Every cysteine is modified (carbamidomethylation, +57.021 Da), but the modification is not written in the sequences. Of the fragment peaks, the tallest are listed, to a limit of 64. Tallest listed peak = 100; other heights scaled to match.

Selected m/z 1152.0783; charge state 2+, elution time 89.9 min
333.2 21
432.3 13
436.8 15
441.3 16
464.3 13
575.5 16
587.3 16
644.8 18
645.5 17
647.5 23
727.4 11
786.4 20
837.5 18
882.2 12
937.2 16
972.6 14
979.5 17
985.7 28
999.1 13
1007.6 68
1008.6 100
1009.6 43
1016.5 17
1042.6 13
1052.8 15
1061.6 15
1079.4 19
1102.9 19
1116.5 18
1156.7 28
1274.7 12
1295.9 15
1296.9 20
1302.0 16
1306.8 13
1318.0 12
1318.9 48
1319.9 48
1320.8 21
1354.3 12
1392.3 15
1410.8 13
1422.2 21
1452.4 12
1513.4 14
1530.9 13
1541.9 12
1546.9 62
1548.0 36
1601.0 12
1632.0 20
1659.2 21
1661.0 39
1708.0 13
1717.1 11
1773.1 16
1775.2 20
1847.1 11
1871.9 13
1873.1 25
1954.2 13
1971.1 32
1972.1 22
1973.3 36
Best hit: ATVVCLINDFYPGSVNVVWK + a sodium ion in place of a proton (+21.982 Da) (site open)
Assignment confidence: 90%
Other candidates: none in contention
Protein match: Uncharacterized protein (A0AC11CP05)
Position in protein: 24-43
Protein's organism: Ovis aries
Neutral mass: 2302.142 Da
Assigned peaks: 333.2: y2, 432.3: y3, 645.5: y5, 985.7: y9, 1007.6: y17-18^2, 1008.6: b9, 1009.6: b9 isotope, 1295.9: y11, 1318.9: b11, 1319.9: b11 isotope, 1541.9: b14-18, 1546.9: y13, 1548.0: y13 isotope, 1773.1: y15 or b16, 1871.9: b17, 1954.2: b18-17, 1971.1: b18, 1972.1: b18 isotope

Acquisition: Sample species: Ovis aries. The sample: strain: Ile-de-France; material: granulosa cells from preovulatory follicles; fraction: gel band 4. Proteins were cut into peptides with trypsin. Instrument = LTQ Orbitrap Velos. Fragment m/z values are accurate only to about 0.5.